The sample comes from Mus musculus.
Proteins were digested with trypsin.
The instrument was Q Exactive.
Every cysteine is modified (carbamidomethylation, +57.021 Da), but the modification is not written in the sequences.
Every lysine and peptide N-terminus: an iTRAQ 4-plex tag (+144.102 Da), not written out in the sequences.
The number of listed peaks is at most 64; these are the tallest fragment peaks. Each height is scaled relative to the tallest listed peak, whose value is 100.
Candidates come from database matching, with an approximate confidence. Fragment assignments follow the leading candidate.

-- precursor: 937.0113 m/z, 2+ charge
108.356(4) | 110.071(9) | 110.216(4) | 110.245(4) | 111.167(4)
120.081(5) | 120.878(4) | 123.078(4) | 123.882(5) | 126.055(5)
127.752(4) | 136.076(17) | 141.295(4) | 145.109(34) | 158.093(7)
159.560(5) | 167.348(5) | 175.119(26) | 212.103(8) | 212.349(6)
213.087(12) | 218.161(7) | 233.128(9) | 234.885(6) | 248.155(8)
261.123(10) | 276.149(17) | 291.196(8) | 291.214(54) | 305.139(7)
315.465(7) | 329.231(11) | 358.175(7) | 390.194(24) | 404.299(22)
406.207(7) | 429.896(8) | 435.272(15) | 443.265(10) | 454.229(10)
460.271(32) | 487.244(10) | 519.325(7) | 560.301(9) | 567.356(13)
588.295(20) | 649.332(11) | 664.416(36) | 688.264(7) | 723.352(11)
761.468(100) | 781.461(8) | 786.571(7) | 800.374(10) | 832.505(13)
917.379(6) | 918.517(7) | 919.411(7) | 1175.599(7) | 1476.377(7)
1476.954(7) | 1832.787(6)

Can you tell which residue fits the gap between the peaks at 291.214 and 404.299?
The residue matching the gap of 113.085 is leucine or isoleucine (L/I), residue mass 113.084.

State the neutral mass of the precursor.
A neutral mass of 1872.008 Da follows from (m/z − 1.00728) × 2.

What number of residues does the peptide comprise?
14 residues.

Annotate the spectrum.
mz,ion
291.214,y1
404.299,y2
567.356,y3
664.416,y4
761.468,y5
832.505,y6
276.149,b1
390.194,b2
487.244,b3
588.295,b4
800.374,b6
248.155,a1
560.301,a4
212.103,int(NP)
213.087,int(PD)
233.128,int(PY-CO)
261.123,int(PY)
358.175,int(PPY)
454.229,int(PDLQ)
136.076,immonium Y
145.109,tag ion

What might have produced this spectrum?
MNPTPDLQAPPYLK (confidence 99%)

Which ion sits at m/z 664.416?
At m/z 664.416 the ion is y4, which denotes the last 4 residues (PYLK), charge 1+.

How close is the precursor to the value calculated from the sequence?
Error +1.2 ppm vs. calculated m/z 937.0102.

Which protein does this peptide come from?
EF-hand domain-containing family member C2 (Efhc2, Q9D485), residues 701 to 714.

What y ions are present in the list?
y1, y2, y3, y4, y5 and y6.